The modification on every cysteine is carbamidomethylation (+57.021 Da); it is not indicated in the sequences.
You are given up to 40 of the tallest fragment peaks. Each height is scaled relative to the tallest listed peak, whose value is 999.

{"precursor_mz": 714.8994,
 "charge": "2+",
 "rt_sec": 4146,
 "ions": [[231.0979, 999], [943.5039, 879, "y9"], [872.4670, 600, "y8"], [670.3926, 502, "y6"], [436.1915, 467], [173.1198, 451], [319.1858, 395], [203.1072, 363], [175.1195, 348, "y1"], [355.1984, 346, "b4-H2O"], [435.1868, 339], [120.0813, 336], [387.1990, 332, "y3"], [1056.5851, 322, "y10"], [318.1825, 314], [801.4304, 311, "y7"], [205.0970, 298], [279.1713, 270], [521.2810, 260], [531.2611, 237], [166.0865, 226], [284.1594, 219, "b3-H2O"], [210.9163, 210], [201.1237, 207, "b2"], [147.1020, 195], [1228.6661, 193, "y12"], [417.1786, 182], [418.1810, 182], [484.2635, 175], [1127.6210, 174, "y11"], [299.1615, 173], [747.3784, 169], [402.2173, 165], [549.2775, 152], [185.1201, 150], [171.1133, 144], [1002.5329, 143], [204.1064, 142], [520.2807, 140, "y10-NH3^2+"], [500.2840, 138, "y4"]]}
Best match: SITALAAMGLLPDR
Conf.: high
Next best: -
PTMs: none
Formula: C62H109N17O19S
Calculated mass: 1427.7806 Da
Mass error: +2.5 ppm
Matched intensity: 40%
Cleavages seen: 10 of 13
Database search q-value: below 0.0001
Source protein: Peptide ABC transporter, ATP-binding protein (BruAb2_0949, Q576V3)
Residues: 49-62
Organism: Brucella abortus
Precursor neutral mass: 1427.784 Da

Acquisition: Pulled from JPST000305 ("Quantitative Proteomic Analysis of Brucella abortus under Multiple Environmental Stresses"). In terms of species, the sample is from Brucella abortus. Sample details: strain: 104-M; material: cells. Protein digestion was performed with trypsin. Spectra were acquired on Q Exactive.